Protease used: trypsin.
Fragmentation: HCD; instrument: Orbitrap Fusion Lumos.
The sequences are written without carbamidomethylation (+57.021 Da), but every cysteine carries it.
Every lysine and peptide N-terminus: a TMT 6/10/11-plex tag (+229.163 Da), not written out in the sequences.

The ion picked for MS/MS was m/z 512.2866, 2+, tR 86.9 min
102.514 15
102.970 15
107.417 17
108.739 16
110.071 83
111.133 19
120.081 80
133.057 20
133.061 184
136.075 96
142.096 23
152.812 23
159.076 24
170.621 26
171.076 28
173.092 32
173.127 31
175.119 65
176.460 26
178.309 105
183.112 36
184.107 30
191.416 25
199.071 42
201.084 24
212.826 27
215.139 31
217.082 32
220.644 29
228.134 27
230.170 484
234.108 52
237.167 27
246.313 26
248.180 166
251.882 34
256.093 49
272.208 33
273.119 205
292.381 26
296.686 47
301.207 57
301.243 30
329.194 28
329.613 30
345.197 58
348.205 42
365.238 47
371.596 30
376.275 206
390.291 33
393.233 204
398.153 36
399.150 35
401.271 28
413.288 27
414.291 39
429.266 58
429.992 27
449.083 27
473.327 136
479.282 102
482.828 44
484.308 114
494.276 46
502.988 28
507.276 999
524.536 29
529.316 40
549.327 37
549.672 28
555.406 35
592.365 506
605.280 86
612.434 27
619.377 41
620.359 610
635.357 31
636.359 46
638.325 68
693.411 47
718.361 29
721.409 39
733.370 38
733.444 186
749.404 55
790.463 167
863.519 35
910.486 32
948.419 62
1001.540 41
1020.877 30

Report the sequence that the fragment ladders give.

Neutral precursor mass: 1022.559 Da, from m/z 512.2866 at charge 2+.

b series | from N-terminus | start H+ (1.007):
b1 393.233: +392.226 = Y with the terminal +229.16
b2 507.276: +114.043 = N
b3 620.359: +113.083 = L/I
b4 733.444: +113.085 = L/I
b5 790.463: +57.019 = G
MH+ minus water minus the last b ion: 215.09 = a mass that would fit N + T, or Q + S

The steps fix YNLLG{215.09}, where a mass stands for residues that they leave open. I and L are not distinguished.

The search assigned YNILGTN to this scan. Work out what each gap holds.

215.09 = TN (calculated 215.091)
Peptide mass: 1022.560 Da (calculated).

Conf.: probable, 95%
Annotated peaks: y1 = 133.061; Y immonium = 136.075; int. GT = 159.076; y2-NH3 = 217.082; int. NI = 228.134; intact tag = 230.170; y2 = 234.108; y3-H2O = 273.119; a1 = 365.238; b1 = 393.233; a2 = 479.282; b2 = 507.276; a3 = 592.365; b3 = 620.359; b4 = 733.444; b5 = 790.463